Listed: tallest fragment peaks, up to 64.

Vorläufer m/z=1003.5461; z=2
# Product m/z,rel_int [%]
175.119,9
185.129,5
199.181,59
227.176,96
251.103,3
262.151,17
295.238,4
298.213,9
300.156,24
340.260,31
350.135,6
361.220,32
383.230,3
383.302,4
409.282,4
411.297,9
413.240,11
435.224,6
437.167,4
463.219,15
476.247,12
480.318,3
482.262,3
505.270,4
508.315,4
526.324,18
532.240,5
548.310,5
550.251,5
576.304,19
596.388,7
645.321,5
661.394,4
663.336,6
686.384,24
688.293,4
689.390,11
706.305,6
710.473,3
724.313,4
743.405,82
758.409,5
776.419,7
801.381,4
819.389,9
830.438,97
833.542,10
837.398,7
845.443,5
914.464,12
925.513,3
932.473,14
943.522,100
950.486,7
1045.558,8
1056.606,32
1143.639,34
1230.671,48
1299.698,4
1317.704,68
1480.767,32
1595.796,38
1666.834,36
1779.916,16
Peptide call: IIIADYSSSILSGPLDVSR
Probability correct: 0.99
Mods: none
Molecular formula: C89H148N22O30
Error: +2.2 ppm
Explained intensity: 88%
Backbone bonds with an ion: 16 of 18
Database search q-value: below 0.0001
Order not fixed by the main ion series: P14-L15
Interpreted peaks: y9 (943.52) | y8 (830.44) | b2 (227.18) | y7 (743.41) | y13 (1317.70) | a2 (199.18) | y12 (1230.67) | y15 (1595.80) | y16 (1666.83) | y11 (1143.64) | y3 (361.22) | y10 (1056.61) | y14 (1480.77) | b3 (340.26) | IAD internal (300.16) | y6 (686.38) | b5 (526.32) | y2 (262.15) | y17 (1779.92) | IADY internal (463.22) | b9-H2O (932.47) | y4 (476.25) | IIAD internal (413.24) | b6 (689.39) | b4 (411.30) | IIA internal (298.21) | y1 (175.12) | b10-H2O (1045.56) | b7 (776.42) | b9 (950.49) | ADY internal (350.14) | b7-H2O (758.41) | IA internal (185.13) | b8-H2O (845.44) | a6 (661.39) | y13-H2O (1299.70) | a4 (383.30) | ADYS internal (437.17) | b5-H2O (508.32) | y9-H2O (925.51) | YS internal (251.10)

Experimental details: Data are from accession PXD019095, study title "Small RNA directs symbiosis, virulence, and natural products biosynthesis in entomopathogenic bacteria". Species: Photorhabdus laumondii. Enzyme: trypsin. Acquired on Q Exactive.